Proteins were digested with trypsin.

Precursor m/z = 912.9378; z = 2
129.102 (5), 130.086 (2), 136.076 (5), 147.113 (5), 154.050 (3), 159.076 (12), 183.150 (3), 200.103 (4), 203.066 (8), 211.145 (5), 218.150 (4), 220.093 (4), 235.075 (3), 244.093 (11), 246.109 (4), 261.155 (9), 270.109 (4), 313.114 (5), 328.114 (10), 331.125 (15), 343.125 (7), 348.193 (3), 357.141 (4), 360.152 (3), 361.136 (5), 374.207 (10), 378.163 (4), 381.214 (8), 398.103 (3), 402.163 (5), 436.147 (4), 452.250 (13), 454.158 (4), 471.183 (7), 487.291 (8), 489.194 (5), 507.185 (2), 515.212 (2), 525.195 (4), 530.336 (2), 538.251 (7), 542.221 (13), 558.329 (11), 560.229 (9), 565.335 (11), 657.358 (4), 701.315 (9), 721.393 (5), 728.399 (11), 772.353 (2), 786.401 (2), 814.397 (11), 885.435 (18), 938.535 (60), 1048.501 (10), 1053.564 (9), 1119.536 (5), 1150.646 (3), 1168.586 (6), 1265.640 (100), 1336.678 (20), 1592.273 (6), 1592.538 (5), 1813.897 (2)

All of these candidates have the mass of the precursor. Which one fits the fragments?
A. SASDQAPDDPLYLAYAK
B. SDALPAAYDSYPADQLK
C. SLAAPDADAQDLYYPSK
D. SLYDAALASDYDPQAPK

Final answer: A, SASDQAPDDPLYLAYAK. Compare the matched b and y ions: 16 for A, 2 for B, 2 for C and 1 for D.

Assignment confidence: almost certain
Peak identities:
y1-H2O: 129.102
y1-NH3: 130.086
Y immonium: 136.076
y1: 147.113
b2: 159.076
internal-PL-CO: 183.150
internal-QA: 200.103
internal-SD: 203.066
internal-PL: 211.145
y2: 218.150
internal-DQ: 244.093
b3: 246.109
internal-SDQ-H2O: 313.114
internal-PDD: 328.114
internal-SDQ: 331.125
b4-H2O: 343.125
internal-YLA: 348.193
b4: 361.136
internal-PLY: 374.207
y3: 381.214
internal-ASDQ: 402.163
y4: 452.250
b5-H2O: 471.183
internal-PLYL: 487.291
b5: 489.194
internal-PDDPL: 538.251
b6-H2O: 542.221
internal-PLYLA: 558.329
b6: 560.229
y5: 565.335
internal-PDDPLY: 701.315
internal-PLYLAY: 721.393
y6: 728.399
y8: 938.535
y9: 1053.564
y10: 1168.586
y11: 1265.640
y12: 1336.678